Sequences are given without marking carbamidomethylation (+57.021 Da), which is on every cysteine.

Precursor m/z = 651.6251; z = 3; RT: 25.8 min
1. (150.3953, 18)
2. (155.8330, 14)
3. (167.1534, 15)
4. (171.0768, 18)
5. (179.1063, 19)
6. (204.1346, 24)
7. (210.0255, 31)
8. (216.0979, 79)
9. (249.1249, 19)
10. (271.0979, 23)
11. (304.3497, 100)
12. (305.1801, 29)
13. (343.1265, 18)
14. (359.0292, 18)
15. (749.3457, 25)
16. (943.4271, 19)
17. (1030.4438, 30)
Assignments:
  204.13 y2
  216.10 b2
  305.18 y3
  343.13 b4-NH3
  749.35 y7
  943.43 y9
  1030.44 y10
Likeliest peptide: TNSGVEFSTSGHSNQDTGK (90%)
Explained intensity: 45% | Backbone bonds with an ion: 6 of 18 | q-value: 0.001 | Protein match: AGAP009833-PA (VDAC, Q8T4K0) | Residues: 34-52 | Species: Anopheles gambiae | Observed mass: 1951.853 Da | Residues the ladder does not order: T1-N2, S3-T9, G11-H12, S13-D16, G18-K19

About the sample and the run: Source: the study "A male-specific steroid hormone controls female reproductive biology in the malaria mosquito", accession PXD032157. Taxonomy: Anopheles gambiae str. PEST. The study asks which steroid hormones control female post-mating biology in Anopheles gambiae and identifies a male-specific ecdysteroid (3D20E) and its activating phosphatase. For proteomics, 15N-labelled virgin females were mated to unlabelled males, and female atria were collected at 3, 12 and 24 hours post-mating, alongside virgin atria and virgin male accessory glands, to identify male ejaculate proteins. Soluble (supernatant) and insoluble (pellet) fractions were analysed separately. Cleaved with trypsin. Precursors were fragmented using HCD; instrument: Q Exactive HF.